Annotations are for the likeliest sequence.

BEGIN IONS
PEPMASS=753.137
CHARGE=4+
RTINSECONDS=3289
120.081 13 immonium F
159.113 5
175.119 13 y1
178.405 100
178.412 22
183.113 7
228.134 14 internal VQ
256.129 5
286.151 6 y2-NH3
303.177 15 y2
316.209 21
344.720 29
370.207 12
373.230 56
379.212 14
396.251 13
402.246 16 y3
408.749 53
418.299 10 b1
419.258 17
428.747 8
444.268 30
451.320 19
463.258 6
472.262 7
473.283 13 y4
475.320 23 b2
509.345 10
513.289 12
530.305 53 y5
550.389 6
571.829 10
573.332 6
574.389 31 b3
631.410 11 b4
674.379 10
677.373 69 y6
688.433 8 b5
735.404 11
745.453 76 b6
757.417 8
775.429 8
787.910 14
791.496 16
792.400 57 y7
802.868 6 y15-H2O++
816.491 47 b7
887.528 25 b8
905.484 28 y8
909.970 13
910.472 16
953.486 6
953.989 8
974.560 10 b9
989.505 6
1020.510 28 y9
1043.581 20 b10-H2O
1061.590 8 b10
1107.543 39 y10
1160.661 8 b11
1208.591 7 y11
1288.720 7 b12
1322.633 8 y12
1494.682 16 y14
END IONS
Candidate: (tmtpro)-IGVGGGAASSVQVQGDNTSDLDFGAVQR (confidence 99%)
PTMs: a TMTpro tag on the N-terminus | Chemical formula: C120[13C]7H206N36[15N]2O46 | Theoretical neutral mass: 3008.5124 Da | Matched intensity: 54% | Bonds covered: 25 of 27 | Neutral mass: 3008.519 Da | Order taken from the database: V13-Q14, G15-D16

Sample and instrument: Taxonomy: Homo sapiens. Enzyme used for proteolysis: trypsin. Spectra from Orbitrap Fusion Lumos, fragmentation method HCD.